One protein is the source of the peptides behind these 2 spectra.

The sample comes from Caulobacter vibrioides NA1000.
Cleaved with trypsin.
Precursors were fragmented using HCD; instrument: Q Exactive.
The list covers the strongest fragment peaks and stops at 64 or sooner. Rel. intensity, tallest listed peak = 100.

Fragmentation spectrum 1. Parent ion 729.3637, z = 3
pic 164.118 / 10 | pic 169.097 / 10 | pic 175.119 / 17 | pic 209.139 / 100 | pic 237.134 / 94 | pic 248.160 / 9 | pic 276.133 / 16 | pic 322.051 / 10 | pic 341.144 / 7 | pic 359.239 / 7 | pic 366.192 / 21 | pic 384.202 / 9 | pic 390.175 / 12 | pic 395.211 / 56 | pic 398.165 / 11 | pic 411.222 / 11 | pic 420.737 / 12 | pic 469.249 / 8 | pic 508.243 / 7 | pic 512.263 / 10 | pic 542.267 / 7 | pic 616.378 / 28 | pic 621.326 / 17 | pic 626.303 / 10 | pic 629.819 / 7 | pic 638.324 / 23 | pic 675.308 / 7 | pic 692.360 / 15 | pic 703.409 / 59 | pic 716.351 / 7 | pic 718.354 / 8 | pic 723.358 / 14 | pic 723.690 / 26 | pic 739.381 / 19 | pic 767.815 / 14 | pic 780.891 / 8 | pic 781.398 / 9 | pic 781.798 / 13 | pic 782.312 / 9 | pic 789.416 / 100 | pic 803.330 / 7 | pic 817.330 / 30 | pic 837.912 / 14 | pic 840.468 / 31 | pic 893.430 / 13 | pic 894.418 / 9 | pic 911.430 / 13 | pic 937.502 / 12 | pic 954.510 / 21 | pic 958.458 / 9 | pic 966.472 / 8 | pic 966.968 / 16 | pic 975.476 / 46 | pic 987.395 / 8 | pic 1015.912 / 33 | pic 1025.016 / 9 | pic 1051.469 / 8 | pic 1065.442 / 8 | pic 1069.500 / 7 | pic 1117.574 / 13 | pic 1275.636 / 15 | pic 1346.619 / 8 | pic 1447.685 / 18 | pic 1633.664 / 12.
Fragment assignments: y1 (175.12), a2 (209.14), b2 (237.13), FQ internal (276.13), y3 (359.24), b3-H2O (366.19), b3 (384.20), FQN internal (390.18), y8++ (420.74), y9-NH3++ (469.25), b4 (512.26), y6 (616.38), b5 (626.30), y12++ (638.32), y7 (703.41), precursor-H2O+++ (723.36), precursor-NH3+++ (723.69), b6 (739.38), y15++ (780.89), y15++ M+1 (781.40), y16++ (837.91), y8 (840.47), b8-H2O (893.43), b8 (911.43), y9 (954.51), y18-H2O++ (966.47), y18-NH3++ (966.97), y18++ (975.48), y19++ (1025.02), b10 (1069.50), y10 (1117.57), y12 (1275.64), b12 (1346.62), y14 (1447.69)
Shortlist:
  HVFQNLGDGTYNHSGSLAIR 0.99

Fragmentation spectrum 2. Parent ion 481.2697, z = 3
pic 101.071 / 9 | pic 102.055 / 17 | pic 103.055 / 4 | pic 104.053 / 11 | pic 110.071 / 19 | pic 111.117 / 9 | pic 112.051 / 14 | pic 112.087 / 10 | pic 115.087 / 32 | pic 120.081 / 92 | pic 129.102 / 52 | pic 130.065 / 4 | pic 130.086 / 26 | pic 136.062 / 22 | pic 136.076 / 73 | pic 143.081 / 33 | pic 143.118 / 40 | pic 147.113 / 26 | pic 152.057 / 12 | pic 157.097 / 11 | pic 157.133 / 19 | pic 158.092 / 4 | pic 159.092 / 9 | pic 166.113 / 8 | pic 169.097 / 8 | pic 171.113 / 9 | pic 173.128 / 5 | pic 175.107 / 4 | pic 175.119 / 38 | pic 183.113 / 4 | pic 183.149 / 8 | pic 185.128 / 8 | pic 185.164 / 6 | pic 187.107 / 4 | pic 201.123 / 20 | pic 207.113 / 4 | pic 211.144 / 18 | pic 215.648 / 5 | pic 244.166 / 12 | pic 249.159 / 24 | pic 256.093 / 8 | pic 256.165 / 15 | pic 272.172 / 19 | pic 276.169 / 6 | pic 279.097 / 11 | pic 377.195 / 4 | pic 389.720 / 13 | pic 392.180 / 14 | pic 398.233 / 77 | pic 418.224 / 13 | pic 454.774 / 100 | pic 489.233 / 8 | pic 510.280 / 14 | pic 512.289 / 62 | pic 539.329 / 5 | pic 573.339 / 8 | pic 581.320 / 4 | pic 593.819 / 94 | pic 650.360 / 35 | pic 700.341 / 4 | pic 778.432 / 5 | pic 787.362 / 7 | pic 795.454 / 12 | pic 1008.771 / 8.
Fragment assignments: immonium Q (101.07), immonium R-NH3 (112.09), a2 (115.09), immonium Y (136.08), b2 (143.08), AL-CO internal (157.13), y1-NH3 (158.09), PA internal (169.10), y1 (175.12), LP-CO internal (183.15), AL internal (185.13), LP internal (211.14), b3 (256.17), y2 (272.17), YD internal (279.10), y7-NH3++ (389.72), LYD internal (392.18), y7++ (398.23), y8++ (454.77), YDLP internal (489.23), y9++ (512.29), y10++ (593.82), y11++ (650.36), y7-NH3 (778.43), y7 (795.45)
Shortlist:
  AALYDLPAQARPR 0.99

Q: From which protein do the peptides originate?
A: 2-oxoacid ferredoxin oxidoreductase Vor (vor, A0A0H3CCR2).

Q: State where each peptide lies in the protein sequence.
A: AALYDLPAQARPR (355-367), HVFQNLGDGTYNHSGSLAIR (494-513).

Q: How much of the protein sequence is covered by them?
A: Residues covered: 33; residues in the protein: 1146; coverage: 3%.